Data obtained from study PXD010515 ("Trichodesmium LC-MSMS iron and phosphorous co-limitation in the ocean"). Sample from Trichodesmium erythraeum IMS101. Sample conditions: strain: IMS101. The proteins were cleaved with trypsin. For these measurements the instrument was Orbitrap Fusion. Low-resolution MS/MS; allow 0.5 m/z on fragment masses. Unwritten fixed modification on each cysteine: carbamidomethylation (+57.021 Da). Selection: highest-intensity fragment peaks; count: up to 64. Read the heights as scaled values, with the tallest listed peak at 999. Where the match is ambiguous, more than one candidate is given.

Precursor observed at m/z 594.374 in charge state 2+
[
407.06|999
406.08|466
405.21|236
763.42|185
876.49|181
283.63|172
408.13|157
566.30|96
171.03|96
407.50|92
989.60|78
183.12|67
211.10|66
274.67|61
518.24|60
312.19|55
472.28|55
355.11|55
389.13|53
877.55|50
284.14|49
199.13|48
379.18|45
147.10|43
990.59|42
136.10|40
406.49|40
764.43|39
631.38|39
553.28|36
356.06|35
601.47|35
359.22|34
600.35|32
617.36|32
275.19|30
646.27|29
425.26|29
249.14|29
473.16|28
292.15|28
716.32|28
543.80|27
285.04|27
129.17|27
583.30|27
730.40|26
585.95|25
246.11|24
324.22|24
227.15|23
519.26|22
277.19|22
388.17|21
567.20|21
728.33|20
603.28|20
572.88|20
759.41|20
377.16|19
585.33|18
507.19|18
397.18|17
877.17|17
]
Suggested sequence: TPLLYQLLVK
How sure: firm
Modified residues: none
Theoretical neutral mass: 1186.7325 Da
Cleavages seen: 9 of 9
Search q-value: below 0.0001
Protein match: Uncharacterized protein (Tery_0702, Q118D8)
Measured neutral mass: 1186.733 Da
Ion assignments: 136.10 imm Y, 147.10 y1, 171.03 a2, 199.13 b2, 246.11 y2, 284.14 a3, 312.19 b3, 359.22 y3, 425.26 b4, 472.28 y4, 543.80 y9++, 583.30 y5-NH3, 600.35 y5, 716.32 b6, 763.42 y6, 764.43 y6 13C, 876.49 y7, 989.60 y8, 990.59 y8 13C